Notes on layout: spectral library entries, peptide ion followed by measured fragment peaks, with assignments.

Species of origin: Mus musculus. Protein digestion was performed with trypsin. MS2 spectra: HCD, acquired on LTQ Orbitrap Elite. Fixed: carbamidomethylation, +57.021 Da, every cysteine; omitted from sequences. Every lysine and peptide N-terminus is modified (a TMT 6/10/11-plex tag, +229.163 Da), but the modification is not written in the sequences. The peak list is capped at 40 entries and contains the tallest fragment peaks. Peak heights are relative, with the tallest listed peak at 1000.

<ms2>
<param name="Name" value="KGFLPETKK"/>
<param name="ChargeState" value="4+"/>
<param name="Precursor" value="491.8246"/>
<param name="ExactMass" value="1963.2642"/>
<mz>110.071 120.081 166.061 175.119 176.160 188.160 230.171 248.181 280.221 329.240 358.228 376.276 382.266 396.263 407.280 438.808 452.808 471.313 530.843 579.042 591.405 602.722 603.055 641.424 657.406 657.919 658.429 658.941 689.432 770.459 791.517 824.515 825.015 825.514 829.020 902.553 903.554 906.557 1060.679 1492.909</mz>
<intensity>272 105 125 98 100 86 1000 199 99 150 84 343 314 294 90 247 210 120 285 79 126 248 615 83 151 75 121 120 71 117 95 133 211 276 92 95 171 97 92 64</intensity>
<assignment>"" "immonium F" "" "" "" "" "whole tag" "" "" "" "" "y1+" "" "b3++" "" "" "b4++" "" "y5++" "" "" "" "" "" "" "" "" "" "y8++" "" "b3+" "" "" "" "" "" "" "" "y5+" ""</assignment>
</ms2>
Confidence: near certain

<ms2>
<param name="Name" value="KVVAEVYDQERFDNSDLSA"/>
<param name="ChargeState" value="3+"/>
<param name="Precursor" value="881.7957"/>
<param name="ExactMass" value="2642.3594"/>
<mz>110.072 120.081 136.076 156.124 173.150 175.156 177.088 188.160 201.124 230.171 248.181 280.221 294.219 329.756 343.258 343.753 376.276 379.289 393.287 414.807 428.806 432.314 479.330 493.328 528.865 542.862 587.429 624.395 680.041 681.907 686.500 779.741 785.407 856.610 985.647 992.411 1100.049 1177.613 1270.505 1281.580</mz>
<intensity>330 235 261 87 96 76 540 88 219 1000 230 174 240 419 87 367 121 303 436 107 302 121 341 879 124 319 187 105 104 264 104 86 285 84 167 131 131 200 104 87</intensity>
<assignment>"" "immonium F" "immonium Y" "" "" "" "y2+" "" "internal LS" "whole tag" "" "" "b1++" "" "" "b2++" "" "" "b3++" "" "b4++" "" "" "b5++" "" "b6++" "b1+" "b7++" "" "b8++" "b2+" "" "" "b4+" "b5+" "" "" "b16++" "" "y11+"</assignment>
</ms2>
Confidence: near certain